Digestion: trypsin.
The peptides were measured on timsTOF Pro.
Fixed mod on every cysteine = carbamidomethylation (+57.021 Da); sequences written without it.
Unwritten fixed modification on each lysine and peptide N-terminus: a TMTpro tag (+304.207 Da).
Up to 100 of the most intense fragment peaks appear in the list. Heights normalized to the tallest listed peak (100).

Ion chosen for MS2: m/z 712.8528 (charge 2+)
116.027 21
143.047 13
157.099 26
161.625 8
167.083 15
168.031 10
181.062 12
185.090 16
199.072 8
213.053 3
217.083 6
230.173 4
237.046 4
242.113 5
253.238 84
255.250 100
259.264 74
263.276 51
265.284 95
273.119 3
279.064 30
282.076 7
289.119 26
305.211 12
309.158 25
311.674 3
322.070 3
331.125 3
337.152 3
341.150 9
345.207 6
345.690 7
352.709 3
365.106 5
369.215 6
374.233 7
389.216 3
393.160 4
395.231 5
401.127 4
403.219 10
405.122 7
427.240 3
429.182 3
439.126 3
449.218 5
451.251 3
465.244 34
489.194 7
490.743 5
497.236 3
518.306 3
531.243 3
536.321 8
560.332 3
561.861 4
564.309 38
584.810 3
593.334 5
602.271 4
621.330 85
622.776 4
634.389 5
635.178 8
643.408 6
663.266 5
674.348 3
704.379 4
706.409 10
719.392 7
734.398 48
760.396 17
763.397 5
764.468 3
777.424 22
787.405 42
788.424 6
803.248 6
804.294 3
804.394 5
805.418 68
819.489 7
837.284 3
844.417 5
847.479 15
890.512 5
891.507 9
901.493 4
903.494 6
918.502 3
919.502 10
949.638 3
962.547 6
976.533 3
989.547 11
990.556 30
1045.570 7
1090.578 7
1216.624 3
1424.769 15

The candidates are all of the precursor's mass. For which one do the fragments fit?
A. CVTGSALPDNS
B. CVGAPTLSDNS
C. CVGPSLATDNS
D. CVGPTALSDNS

C, peptide CVGPSLATDNS.

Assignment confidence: very strong
Labelled peaks:
mz,ion
242.11,internal-GPS
305.21,intact tag
331.13,internal-TDN
369.22,internal-PSLA
465.24,b1
489.19,y5-18
536.32,a2
564.31,b2
593.33,a3
602.27,y6-18
621.33,b3
777.42,a5
787.41,b5-18
805.42,b5
890.51,a6
918.50,b6
989.55,b7
1090.58,b8